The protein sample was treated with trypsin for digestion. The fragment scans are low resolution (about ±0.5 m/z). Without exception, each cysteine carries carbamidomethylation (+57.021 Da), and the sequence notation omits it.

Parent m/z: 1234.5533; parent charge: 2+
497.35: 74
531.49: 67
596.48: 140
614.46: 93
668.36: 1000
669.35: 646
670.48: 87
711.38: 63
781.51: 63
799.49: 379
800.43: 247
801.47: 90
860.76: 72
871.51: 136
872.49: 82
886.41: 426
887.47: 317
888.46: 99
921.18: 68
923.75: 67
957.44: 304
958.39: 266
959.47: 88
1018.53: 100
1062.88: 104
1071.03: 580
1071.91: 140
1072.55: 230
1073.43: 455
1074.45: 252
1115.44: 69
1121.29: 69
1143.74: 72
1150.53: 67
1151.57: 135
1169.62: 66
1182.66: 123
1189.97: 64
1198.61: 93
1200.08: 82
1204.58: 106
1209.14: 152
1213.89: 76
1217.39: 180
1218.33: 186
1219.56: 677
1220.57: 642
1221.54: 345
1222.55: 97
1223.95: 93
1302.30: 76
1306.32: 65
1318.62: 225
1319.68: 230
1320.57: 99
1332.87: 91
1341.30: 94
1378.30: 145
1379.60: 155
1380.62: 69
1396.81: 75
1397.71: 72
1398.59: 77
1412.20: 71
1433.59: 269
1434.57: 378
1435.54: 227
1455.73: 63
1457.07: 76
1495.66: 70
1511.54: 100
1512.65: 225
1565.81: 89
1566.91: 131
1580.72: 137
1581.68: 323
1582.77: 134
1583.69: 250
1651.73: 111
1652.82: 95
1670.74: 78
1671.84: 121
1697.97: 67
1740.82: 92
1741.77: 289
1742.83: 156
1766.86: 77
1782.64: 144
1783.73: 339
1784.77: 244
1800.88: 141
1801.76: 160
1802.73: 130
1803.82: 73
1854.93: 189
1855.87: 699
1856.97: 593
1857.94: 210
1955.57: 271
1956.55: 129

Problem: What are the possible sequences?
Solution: AGTVWVNCFDVFDASMPFGGYK
How sure: high, 99%

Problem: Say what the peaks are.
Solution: y6 at 668.36 | y7 at 799.49 | y8 at 886.41 | y9 at 957.44 | y10 at 1072.55 | y11 at 1219.56 | y12 at 1318.62 | y13 at 1433.59 | y14 at 1580.72 | y15 at 1740.82 | y16 at 1854.93 | b6 at 614.46 | b10 at 1150.53 | b12 at 1396.81 | b13 at 1511.54 | b16 at 1800.88 | y7-H2O at 781.51 | b5-H2O at 497.35 | b7-NH3 at 711.38 | b9-NH3 at 1018.53 | b12-NH3 at 1379.60 | b15-H2O at 1651.73 | b16-NH3 at 1783.73 | y7 M+1 at 800.43 | y11 M+1 at 1220.57 | y12 M+1 at 1319.68 | b12-NH3 M+1 at 1380.62 | b12 M+1 at 1397.71 | b15-H2O M+1 at 1652.82 | b16-NH3 M+1 at 1784.77 | b16 M+1 at 1801.76

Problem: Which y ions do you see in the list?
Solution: y6, y7, y8, y9, y10, y11, y12, y13, y14, y15 and y16.

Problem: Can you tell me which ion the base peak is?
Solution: Identity of m/z 668.36: y6 - the last 6 residues (PFGGYK), charge 1+.

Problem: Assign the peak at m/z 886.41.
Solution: The ion y8 gives the peak at m/z 886.41; it corresponds to the last 8 residues (SMPFGGYK), charge 1+.

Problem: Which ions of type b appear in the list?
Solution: b6, b10, b12, b13 and b16.